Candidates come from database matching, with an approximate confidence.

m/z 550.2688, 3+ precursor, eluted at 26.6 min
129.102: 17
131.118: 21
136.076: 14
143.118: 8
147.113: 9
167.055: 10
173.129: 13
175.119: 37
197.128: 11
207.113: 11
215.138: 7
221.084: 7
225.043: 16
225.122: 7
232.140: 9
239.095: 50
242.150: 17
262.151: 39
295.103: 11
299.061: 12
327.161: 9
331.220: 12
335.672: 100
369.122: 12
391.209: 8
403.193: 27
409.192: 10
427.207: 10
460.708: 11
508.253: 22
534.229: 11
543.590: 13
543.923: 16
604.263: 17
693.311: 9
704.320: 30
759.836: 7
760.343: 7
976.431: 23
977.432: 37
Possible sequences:
#1 LQSIGTEN(deam)TEEN(deam)RR - good
Mods: deamidation on N8 and deamidation on N12 | Formula: C65H109N21O29 | Matched intensity: 20% | Backbone bonds with an ion: 6 of 13 | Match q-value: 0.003 | Protein match: Fructose-bisphosphate aldolase A (ALDOA, P04075) | Organism: Homo sapiens | Precursor neutral mass: 1647.785 Da | Stretches of unproven order: L1-Q2, S3-I4, G5-E7, T9-N12
Peak assignments: 175.119 y1 | 403.193 y6^2 | 604.263 y10^2 | 242.150 b2 | 331.220 y2 | 460.708 y7^2 | 760.343 y13-NH3^2+i | 225.122 b2-NH3 | 759.836 y13-NH3^2

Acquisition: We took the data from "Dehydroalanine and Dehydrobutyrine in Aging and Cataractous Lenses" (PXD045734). Taxonomy: Homo sapiens. Experimental condition: material: lens fiber cells; extract: urea-insoluble fraction; lens region: outer nucleus. Proteolysis: trypsin. Data were collected with HCD fragmentation on Q Exactive.